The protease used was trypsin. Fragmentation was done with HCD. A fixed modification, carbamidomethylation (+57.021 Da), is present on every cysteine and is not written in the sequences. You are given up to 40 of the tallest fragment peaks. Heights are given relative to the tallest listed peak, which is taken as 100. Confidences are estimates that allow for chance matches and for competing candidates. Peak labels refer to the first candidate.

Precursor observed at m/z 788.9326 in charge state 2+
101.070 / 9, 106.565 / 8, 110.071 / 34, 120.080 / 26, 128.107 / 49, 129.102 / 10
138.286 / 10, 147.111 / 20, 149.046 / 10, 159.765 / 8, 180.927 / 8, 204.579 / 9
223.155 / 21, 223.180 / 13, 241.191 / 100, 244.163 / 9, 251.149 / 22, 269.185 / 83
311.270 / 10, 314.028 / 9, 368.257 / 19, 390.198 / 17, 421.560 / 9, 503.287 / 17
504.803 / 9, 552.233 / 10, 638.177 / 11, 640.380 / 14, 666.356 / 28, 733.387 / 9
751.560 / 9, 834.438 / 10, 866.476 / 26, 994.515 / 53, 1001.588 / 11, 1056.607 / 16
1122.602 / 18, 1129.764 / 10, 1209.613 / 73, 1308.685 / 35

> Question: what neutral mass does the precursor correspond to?
Applying (m/z − 1.00728) × 2 yields 1575.851 Da.

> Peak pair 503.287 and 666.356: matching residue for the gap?
Observed 163.069, residue mass 163.063, matched to tyrosine (Y).

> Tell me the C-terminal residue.
K (lysine).

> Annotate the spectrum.
147.111 = y1 +K; 390.198 = y3 +EN; 503.287 = y4 +I; 666.356 = y5 +Y; 866.476 = y7 +SI; 994.515 = y9 +GA; 1209.613 = y11 +SQ; 1308.685 = y12 +V; 269.185 = b2 +[Acetyl]-LL; 368.257 = b3 +V; 129.102 = y1-18; 128.107 = a1; 241.191 = a2; 101.070 = Imm-Q

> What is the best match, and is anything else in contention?
[Acetyl]-LLVSQGASIYIENK [0.99]